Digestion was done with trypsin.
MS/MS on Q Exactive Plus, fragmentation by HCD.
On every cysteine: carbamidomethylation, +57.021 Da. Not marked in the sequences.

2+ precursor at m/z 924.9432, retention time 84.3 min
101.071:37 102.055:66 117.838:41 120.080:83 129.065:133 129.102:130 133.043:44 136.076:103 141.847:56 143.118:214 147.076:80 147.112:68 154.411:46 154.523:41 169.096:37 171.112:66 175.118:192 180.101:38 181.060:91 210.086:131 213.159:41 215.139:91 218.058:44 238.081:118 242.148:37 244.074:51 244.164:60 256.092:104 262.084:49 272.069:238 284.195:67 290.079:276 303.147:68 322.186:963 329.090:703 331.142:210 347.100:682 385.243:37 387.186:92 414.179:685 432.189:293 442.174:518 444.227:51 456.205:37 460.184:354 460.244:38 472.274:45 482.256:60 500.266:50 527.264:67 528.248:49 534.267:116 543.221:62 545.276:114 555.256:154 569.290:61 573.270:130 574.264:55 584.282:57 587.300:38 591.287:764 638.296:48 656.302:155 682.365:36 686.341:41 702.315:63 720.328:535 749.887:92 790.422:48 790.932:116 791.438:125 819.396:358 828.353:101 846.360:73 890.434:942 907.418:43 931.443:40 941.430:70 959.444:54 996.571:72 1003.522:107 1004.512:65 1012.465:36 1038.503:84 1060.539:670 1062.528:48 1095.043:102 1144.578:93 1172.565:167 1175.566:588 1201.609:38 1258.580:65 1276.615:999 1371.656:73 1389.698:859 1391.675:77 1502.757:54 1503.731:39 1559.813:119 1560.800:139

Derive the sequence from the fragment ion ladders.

For the precursor at m/z 924.9432 in charge state 2+, the neutral mass is 1847.872 Da.

y series (read from the C-terminus; start 19.018, water plus a proton):
y1 175.118: +156.100 = R
y2 322.186: +147.068 = F
y4 534.267: +212.081 = possibly D + P
y5 591.287: +57.020 = G
y6 720.328: +129.041 = E
y7 819.396: +99.068 = V
y8 890.434: +71.038 = A
y9 1003.522: +113.088 = L/I
y10 1060.539: +57.017 = G
y11 1175.566: +115.027 = D
y12 1276.615: +101.049 = T
y13 1389.698: +113.083 = L/I
y15 1559.813: +170.115 = possibly A + V, or G + L/I
The whole peptide (MH+) lies 289.07 above the last y ion, matching possibly C(+57.02) + E

Here is the b series, read from the N-terminus and starting from a proton (1.007):
b2 290.079: +289.072 = possibly C(+57.02) + E
b3 347.100: +57.021 = G
b4 460.184: +113.084 = L/I
b5 573.270: +113.086 = L/I
b ion 846.360: +273.090 = a stretch that the mass alone does not identify
b ion 959.444: +113.084 = L/I

These singly charged ions give only part of the sequence: [gap 289.072]GLLTDGLAVEG[gap 212.081]FR. Read L as L or I.

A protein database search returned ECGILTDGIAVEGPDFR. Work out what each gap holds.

289.072: EC[Carbamidomethyl], 289.073 by calculation
212.081: PD, 212.080 by calculation
Its calculated mass is 1847.872 Da, and the precursor gives 1847.872.

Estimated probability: 0.99
Ion assignments: 1276.615 = y12 | 322.186 = y2 | 890.434 = y8 | 1389.698 = y13 | 591.287 = y5 | 329.090 = b3-H2O | 347.100 = b3 | 1060.539 = y10 | 1175.566 = y11 | 720.328 = y6 | 442.174 = b4-H2O | 819.396 = y7 | 460.184 = b4 | 432.189 = a4 | 290.079 = b2 | 272.069 = b2-H2O | 143.118 = internal GI-CO | 331.142 = internal CGI | 175.118 = y1 | 656.302 = b6-H2O | 555.256 = b5-H2O | 573.270 = b5 | 1559.813 = y15 | 534.267 = y4 | 545.276 = a5 | 1003.522 = y9 | 828.353 = b8-H2O | 387.186 = internal LTDG | 215.139 = internal LT | 120.080 = F immonium | 846.360 = b8 | 941.430 = b9-H2O | 284.195 = internal GIL | 171.112 = internal GI | 102.055 = a1 | 702.315 = y6-H2O | 574.264 = y5-NH3 | 959.444 = b9 | 444.227 = internal CGIL | 262.084 = a2 | 218.058 = internal CG | 133.043 = C(cam) immonium | 686.341 = y13-H2O²⁺ | 385.243 = internal GILT | 242.148 = internal GIA | 1012.465 = b10-H2O